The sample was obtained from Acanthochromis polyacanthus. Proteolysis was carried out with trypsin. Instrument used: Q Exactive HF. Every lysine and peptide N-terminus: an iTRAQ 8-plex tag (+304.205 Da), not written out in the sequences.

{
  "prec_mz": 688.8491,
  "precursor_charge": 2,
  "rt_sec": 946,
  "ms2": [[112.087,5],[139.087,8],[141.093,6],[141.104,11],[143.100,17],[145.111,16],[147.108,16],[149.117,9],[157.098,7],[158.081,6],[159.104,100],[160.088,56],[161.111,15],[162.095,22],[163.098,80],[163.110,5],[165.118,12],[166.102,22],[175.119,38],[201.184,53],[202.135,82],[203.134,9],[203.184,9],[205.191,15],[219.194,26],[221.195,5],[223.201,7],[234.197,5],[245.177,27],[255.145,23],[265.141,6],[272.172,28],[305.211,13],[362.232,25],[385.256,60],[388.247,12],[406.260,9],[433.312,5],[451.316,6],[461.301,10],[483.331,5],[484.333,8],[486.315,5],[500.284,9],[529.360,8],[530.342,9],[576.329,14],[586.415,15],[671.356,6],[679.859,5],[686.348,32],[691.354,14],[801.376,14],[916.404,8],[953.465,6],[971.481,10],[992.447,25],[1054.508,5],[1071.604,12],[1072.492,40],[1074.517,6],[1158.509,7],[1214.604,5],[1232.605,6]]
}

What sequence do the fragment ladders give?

A neutral mass of 1375.684 Da follows from the precursor at m/z 688.8491 with charge 2+.

Starting from water plus a proton (19.018), the y series reads from the C-terminus:
y1 175.119: +156.101 = R
y2 272.172: +97.053 = P
y3 385.256: +113.084 = L/I
y4 500.284: +115.028 = D
y? 686.348: +186.064 = possibly W, or A + D, or E + G
y? 801.376: +115.028 = D
y? 916.404: +115.028 = D
Final y -> MH+: 460.29 = possibly R, or G + V, after taking off the terminal +304.21

b ions in order from the N-terminus, measured from a proton (1.007):
b1 362.232: +361.225 = G with the terminal +304.21
b2 461.301: +99.069 = V
b3 576.329: +115.028 = D
b4 691.354: +115.025 = D
b? 992.447: +301.093 = possibly D + W
MH+ - H2O - last b ion: 366.23 = a gap (residues unknown)

Sequence with mass gaps: GVDD[gap 186.064]DLPR. L is written for L/I.

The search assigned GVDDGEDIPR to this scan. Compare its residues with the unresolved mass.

- GE: calculated 186.064, observed 186.064
The whole peptide comes to 1375.689 Da, against 1375.684 measured.

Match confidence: 0.99
Interpreted peaks:
mz,ion
112.09,R-NH3 immonium
175.12,y1
255.15,y2-NH3
272.17,y2
305.21,cleaved tag
362.23,b1
385.26,y3
433.31,a2
461.30,b2
500.28,y4
576.33,b3
686.35,y6
691.35,b4
801.38,y7
916.40,y8
992.45,b7